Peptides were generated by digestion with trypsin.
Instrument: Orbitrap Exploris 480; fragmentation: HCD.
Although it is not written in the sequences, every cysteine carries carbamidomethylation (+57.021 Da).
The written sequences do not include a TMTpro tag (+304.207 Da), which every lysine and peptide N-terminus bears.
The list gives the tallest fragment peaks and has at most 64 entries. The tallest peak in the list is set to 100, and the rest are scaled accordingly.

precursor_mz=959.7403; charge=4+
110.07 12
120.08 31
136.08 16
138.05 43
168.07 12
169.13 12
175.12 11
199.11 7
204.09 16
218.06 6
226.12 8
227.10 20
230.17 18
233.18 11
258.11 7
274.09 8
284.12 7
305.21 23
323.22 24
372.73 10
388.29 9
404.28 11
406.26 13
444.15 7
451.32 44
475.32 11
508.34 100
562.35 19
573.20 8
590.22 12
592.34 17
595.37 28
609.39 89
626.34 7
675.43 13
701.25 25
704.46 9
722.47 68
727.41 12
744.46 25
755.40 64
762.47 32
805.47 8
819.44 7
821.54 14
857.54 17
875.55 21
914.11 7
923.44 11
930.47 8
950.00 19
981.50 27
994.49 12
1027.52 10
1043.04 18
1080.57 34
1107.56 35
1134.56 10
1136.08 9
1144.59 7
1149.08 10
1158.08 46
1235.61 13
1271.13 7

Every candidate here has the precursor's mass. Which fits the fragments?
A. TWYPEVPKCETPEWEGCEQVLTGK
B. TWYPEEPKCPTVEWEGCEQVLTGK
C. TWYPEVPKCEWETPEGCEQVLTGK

C, TWYPEVPKCEWETPEGCEQVLTGK. Matches among the b and y ions: 13 for A, 10 for B and 16 for C.

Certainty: almost certain
Matched peaks:
508.34: y2
609.39: y3
722.47: y4
755.40: b3
1158.08: b13²⁺
451.32: y1
1107.56: b12²⁺
1080.57: b6
981.50: b5
701.25: int. PEGCEQ
305.21: tag ion
227.10: int. PE
950.00: b10²⁺
1043.04: b11²⁺
592.34: b2
136.08: immonium Y
821.54: y5
406.26: b1
727.41: a3
1134.56: int. PKCEWE
1149.08: b13-H2O²⁺
704.46: y4-H2O
573.20: int. PEGCE
805.47: b8²⁺
284.12: int. PEG
1271.13: b15²⁺
199.11: int. TP
444.15: int. PEGC
819.44: int. PKCE
258.11: int. EQ
218.06: int. GC